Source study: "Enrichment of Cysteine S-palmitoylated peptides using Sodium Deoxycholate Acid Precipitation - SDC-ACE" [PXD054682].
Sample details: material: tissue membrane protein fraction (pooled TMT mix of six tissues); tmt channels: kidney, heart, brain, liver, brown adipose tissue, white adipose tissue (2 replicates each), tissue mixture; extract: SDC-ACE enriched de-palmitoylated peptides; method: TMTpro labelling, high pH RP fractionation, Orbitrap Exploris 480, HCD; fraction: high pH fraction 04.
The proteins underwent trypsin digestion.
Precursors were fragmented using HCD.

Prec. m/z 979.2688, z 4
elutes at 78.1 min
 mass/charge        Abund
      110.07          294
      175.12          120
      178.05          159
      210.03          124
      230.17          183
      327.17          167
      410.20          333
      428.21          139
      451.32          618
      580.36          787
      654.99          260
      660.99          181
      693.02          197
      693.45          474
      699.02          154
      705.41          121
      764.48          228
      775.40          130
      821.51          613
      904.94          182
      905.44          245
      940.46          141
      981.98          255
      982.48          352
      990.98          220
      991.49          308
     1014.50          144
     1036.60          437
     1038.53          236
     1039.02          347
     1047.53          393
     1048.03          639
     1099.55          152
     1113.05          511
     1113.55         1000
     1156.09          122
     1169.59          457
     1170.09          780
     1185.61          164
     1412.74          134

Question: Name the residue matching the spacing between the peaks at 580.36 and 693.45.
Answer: The interval measures 113.09 and matches leucine or isoleucine (L/I), residue mass 113.08.

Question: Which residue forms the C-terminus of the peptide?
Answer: K, that is, lysine.

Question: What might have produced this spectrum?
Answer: (tmtpro)-AISEHVEDAGVHSGDATLMLPTQTISQGAIEK(tmtpro)
Certainty: firm

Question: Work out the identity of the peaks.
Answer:
110.07,immonium H
327.17,internal-PTQ
428.21,internal-PTQT
451.32,y1
580.36,y2
660.99,b17+++
693.45,y3
705.41,b4
764.48,y4
775.40,b12++
821.51,y5
904.94,b15++
905.44,b15++ M+1
940.46,b16++
981.98,b17-H2O++
982.48,b17-H2O++ M+1
990.98,b17++
991.49,b17++ M+1
1036.60,y7
1038.53,b18-H2O++
1039.02,b18-H2O++ M+1
1047.53,b18++
1048.03,b18++ M+1
1113.05,b19++
1113.55,b19++ M+1
1169.59,b20++
1170.09,b20++ M+1
1185.61,b8
1412.74,b11

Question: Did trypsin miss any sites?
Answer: No site was missed.